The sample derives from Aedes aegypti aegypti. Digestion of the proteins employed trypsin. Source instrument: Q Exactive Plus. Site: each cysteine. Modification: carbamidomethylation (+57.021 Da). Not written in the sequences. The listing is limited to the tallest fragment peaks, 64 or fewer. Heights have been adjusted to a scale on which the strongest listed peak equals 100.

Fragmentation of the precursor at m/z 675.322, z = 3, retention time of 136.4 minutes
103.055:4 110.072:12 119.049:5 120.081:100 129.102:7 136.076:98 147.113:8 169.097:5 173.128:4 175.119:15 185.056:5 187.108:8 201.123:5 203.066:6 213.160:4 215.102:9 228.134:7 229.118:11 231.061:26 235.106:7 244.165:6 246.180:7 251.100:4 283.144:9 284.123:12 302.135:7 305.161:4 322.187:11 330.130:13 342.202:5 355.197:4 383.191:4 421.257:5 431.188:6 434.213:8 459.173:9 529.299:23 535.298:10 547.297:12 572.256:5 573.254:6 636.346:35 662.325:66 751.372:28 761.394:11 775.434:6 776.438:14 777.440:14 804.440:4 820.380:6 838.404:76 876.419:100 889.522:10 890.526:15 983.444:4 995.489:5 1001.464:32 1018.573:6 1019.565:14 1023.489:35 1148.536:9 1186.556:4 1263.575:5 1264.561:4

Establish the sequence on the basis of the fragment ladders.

The neutral mass calculated from the precursor m/z 675.322 and charge 3+ is 2022.944 Da.

y-ion series, C-terminus onward, starting at 19.018 (water plus a proton):
y1 175.119: +156.101 = R
y2 322.187: +147.068 = F
y3 421.257: +99.070 = V
y4 535.298: +114.041 = N
y5 636.346: +101.048 = T
y6 751.372: +115.026 = D
y7 838.404: +87.032 = S
y8 1001.464: +163.060 = Y
y9 1148.536: +147.072 = F
MH+ - last y ion: 875.42 = a stretch that the mass alone does not identify

b ions: N-terminus first, starting mass one proton (1.007):
b ion 434.213: +433.206 = a stretch that the mass alone does not identify
b ion 547.297: +113.084 = L/I
b ion 662.325: +115.028 = D
b ion 761.394: +99.069 = V
b ion 876.419: +115.025 = D
b ion 1023.489: +147.070 = F
b ion 1186.556: +163.067 = Y

Sequence with mass gaps: [433.206]LDVDFYSDTNVFR. Leu and Ile weigh the same, so both are written L.

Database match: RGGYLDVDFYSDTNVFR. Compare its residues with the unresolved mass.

433.206 Da is RGGY, whose residues add up to 433.207.
Calculated mass 2022.944 Da; observed 2022.944 Da.

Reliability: high, 99%
Ion assignments: imm(F) = 120.08 | imm(Y) = 136.08 | y(1) = 175.12 | internal SD-H2O = 185.06 | internal DV-CO = 187.11 | internal LD-CO = 201.12 | internal SD = 203.07 | internal DV = 215.10 | internal LD = 229.12 | internal YS = 251.10 | y(2)-NH3 = 305.16 | y(2) = 322.19 | y(3) = 421.26 | b(4) = 434.21 | y(4) = 535.30 | b(5) = 547.30 | y(5) = 636.35 | b(6) = 662.33 | y(6) = 751.37 | b(7) = 761.39 | y(7) = 838.40 | b(8) = 876.42 | a(9) = 995.49 | y(8) = 1001.46 | b(9) = 1023.49 | y(9) = 1148.54 | b(10) = 1186.56
Probably co-isolated: DDVELVFPADVK (2+, m/z 673.84): y(1) = 147.11 | b(2) = 231.06 | y(2) = 246.18 | b(3) = 330.13 | b(4) = 459.17 | y(5) = 529.30 | b(5) = 572.26 | y(7) = 775.43